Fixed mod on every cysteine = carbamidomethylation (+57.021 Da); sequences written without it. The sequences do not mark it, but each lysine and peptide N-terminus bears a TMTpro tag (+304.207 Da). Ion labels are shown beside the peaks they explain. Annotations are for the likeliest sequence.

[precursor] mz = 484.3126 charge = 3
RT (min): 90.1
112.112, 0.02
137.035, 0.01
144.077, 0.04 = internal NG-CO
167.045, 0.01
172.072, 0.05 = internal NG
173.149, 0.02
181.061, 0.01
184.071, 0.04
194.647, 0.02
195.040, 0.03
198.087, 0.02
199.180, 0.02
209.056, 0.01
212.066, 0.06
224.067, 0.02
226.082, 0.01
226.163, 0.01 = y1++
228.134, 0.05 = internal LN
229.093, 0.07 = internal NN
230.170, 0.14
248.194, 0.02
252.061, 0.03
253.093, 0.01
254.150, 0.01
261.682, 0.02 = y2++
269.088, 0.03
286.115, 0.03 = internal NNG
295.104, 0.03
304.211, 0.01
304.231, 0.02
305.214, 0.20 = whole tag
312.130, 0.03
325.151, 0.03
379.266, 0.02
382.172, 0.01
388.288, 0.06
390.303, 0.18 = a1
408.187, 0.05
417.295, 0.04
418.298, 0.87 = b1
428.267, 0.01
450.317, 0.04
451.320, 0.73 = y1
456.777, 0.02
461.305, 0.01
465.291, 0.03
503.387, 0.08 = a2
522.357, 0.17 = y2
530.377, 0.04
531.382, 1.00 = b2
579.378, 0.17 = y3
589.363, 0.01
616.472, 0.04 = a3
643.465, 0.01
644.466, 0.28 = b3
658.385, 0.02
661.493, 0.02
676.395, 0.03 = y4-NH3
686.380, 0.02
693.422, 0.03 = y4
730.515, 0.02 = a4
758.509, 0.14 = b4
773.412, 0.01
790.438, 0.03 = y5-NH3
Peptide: LLLNNGAK, 99%
Formula: C53[13C]14H117N13[15N]4O17 | Calculated mass: 1449.9164 Da | Explained intensity: 79% | Cleavages seen: 7 of 7 | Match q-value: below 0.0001 | Protein: Aldo-keto reductase family 1 member B1 (AKR1B1, P15121) | Precursor neutral mass: 1449.916 Da

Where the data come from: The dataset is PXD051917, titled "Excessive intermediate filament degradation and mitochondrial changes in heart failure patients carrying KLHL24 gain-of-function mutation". The origin of the sample is Homo sapiens. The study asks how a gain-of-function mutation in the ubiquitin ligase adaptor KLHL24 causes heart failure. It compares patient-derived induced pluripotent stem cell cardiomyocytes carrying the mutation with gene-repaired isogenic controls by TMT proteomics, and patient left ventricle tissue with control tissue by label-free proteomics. The proteins were cleaved with trypsin. The measurements used Orbitrap Exploris 480 as the mass spectrometer and HCD for fragmentation.